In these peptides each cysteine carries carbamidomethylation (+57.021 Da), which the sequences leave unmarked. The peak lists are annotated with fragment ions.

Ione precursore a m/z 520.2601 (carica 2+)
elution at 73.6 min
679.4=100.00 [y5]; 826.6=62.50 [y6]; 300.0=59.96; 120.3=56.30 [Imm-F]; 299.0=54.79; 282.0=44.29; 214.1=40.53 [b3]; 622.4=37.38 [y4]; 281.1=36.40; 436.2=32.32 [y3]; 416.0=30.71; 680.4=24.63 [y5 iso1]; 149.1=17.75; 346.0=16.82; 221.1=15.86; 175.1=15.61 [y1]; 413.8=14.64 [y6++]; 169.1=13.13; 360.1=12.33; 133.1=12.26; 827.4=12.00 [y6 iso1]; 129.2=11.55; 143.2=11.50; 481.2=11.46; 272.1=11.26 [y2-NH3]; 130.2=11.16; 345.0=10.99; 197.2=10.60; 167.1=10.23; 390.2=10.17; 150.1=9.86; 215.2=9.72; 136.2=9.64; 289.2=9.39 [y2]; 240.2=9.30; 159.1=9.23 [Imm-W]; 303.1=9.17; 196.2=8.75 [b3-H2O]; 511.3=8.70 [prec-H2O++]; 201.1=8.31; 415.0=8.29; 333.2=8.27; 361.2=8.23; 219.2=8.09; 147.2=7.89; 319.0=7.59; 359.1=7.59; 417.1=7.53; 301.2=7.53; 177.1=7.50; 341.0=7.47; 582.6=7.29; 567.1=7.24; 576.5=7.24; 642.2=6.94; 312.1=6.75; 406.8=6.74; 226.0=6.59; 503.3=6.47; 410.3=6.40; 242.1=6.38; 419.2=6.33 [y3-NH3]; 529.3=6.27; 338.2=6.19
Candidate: GGVFGWFNR
Confidence in the match: 99%
Monoisotopic mass: 1038.5035 Da | Bond coverage: 6 of 8 | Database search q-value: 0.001 | Order taken from the database: G1-V3

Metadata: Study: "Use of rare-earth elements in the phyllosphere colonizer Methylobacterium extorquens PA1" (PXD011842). Source species: Methylorubrum extorquens PA1. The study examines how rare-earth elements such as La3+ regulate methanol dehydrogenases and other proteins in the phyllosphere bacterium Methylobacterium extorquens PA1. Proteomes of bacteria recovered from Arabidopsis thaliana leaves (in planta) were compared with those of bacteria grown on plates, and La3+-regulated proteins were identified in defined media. Experimental condition: strain: PA1; material: bacterial cells. The digest was prepared with trypsin. Instrument used: Orbitrap Fusion. Fragmentation used: HCD. Expect fragment mass errors of up to 0.5 m/z.